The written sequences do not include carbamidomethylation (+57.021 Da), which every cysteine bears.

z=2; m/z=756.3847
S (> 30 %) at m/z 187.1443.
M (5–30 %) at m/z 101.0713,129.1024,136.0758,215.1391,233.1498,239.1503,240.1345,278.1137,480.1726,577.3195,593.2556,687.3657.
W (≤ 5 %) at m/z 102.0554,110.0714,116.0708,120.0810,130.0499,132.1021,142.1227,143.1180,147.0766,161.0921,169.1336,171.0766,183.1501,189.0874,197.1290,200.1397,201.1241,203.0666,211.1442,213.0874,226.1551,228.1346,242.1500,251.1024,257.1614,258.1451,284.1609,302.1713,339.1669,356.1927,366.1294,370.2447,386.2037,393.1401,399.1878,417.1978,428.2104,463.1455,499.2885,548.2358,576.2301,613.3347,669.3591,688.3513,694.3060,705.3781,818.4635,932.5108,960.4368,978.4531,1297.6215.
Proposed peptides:
1. TLSDYNIQKESTL (0.99)
PTMs: none | Calculated mass: 1510.7515 Da | Precursor error: +2.2 ppm | Cleavages seen: 9 of 12 | Observed mass: 1510.755 Da | Residues the ladder does not order: T1-L2, K9-S11
Assigned peaks: 132.1021 -> y1 | 233.1498 -> y2 | 577.3195 -> y5 | 705.3781 -> y6 | 818.4635 -> y7 | 932.5108 -> y8 | 1297.6215 -> y11 | 215.1391 -> b2 | 302.1713 -> b3 | 417.1978 -> b4 | 694.3060 -> b6 | 687.3657 -> y6-H2O | 688.3513 -> y6-NH3 | 197.1290 -> b2-H2O | 284.1609 -> b3-H2O | 399.1878 -> b4-H2O | 187.1443 -> a2 | 161.0921 -> int ST-CO | 171.0766 -> int ST-H2O | 189.0874 -> int ST | 200.1397 -> int NI-CO | 201.1241 -> int LS | 203.0666 -> int SD | 228.1346 -> int NI | 240.1345 -> int KE-H2O | 242.1500 -> int IQ | 257.1614 -> int QK | 258.1451 -> int KE | 278.1137 -> int YN | 356.1927 -> int NIQ | 366.1294 -> int SDY | 370.2447 -> int IQK | 386.2037 -> int QKE | 393.1401 -> int DYN | 480.1726 -> int SDYN | 499.2885 -> int IQKE | 101.0713 -> imm. Q | 102.0554 -> imm. E | 136.0758 -> imm. Y

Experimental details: Derived from Homo sapiens. The sample: strain: EBV-transformed B-lymphoblastoid cell line; material: cells; medium: RPMI with 10% fetal calf serum; extract: HLA-DQ bound peptides, anti-DQ affinity purification and acid elution; method: nano-LC C18, Q Exactive data-dependent acquisition, positive mode. The data were collected using HCD fragmentation.